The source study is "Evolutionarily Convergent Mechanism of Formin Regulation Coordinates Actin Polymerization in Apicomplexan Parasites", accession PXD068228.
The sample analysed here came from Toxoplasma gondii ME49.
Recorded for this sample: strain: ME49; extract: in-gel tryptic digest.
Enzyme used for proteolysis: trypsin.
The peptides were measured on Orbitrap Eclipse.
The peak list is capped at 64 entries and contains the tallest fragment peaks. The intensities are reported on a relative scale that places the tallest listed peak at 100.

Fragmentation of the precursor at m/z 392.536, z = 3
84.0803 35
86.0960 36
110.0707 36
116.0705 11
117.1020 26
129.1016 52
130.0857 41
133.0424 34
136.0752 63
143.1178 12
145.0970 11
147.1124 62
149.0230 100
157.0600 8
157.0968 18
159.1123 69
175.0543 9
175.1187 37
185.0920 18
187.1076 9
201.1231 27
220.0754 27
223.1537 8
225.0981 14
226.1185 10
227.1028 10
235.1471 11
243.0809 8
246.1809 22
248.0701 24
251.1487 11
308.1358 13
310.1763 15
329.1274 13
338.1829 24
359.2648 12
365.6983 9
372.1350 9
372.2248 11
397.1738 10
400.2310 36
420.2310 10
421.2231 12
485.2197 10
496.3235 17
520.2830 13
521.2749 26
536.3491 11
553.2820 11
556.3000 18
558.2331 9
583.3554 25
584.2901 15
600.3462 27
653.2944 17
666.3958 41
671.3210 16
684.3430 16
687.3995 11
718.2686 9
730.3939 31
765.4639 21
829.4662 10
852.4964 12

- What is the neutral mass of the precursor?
  Take the m/z, subtract 1.00728, multiply what remains by 3, and you get 1174.586 Da.

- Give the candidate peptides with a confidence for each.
  VC[Carbamidomethyl]SVM[Oxidation]SHLVK [99%]

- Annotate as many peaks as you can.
  147.1124 y1, 246.1809 y2, 359.2648 y3, 496.3235 y4, 583.3554 y5, 730.3939 y6, 365.6983 y6²⁺, 829.4662 y7, 129.1016 y1-H2O, 130.0857 y1-NH3, 666.3958 y6-CH4SO, 765.4639 y7-CH4SO, 852.4964 y8-CH4SO, 329.1274 b3-H2O, 338.1829 SHL internal, 372.1350 M[Oxidation]SH internal, 485.2197 M[Oxidation]SHL internal, 84.0803 imm. K-NH3, 86.0960 imm. L/I, 110.0707 imm. H, 133.0424 imm. C(cam)